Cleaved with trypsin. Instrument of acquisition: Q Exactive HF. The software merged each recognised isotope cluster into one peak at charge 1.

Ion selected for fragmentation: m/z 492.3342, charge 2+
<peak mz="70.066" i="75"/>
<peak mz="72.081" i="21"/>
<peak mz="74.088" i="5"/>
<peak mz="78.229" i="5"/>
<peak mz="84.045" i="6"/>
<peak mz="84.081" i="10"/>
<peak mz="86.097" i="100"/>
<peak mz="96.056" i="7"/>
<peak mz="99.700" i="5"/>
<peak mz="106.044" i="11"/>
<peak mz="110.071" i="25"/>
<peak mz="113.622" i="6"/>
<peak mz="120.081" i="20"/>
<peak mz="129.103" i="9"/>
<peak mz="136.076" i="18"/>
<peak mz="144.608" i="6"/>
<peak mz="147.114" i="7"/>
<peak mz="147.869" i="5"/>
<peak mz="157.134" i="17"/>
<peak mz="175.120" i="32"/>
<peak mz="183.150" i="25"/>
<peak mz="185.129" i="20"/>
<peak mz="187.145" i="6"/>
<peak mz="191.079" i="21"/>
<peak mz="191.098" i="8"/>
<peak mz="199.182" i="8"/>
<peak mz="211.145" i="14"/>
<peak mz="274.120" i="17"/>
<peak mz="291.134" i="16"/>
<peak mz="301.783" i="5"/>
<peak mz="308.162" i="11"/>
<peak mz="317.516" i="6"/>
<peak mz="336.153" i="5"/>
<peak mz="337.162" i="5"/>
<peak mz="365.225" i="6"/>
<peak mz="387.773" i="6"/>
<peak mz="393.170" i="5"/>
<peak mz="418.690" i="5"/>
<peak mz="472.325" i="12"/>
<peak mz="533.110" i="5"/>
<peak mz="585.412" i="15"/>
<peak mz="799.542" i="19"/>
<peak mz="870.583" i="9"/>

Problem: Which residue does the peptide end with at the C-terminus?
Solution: The residue is arginine (R).

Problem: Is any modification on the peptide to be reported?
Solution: Nope.

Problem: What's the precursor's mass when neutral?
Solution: 982.654 Da, which is the difference m/z − 1.00728 multiplied by 2.

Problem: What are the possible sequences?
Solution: IATLLALLR (near certain)

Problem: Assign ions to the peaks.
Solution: 175.120 y1, 472.325 y4, 585.412 y5, 799.542 y7, 870.583 y8, 185.129 b2, 157.134 a2, 86.097 Imm-L/I

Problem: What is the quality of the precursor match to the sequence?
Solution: The error is -0.1 ppm, given a calculated m/z of 492.3342.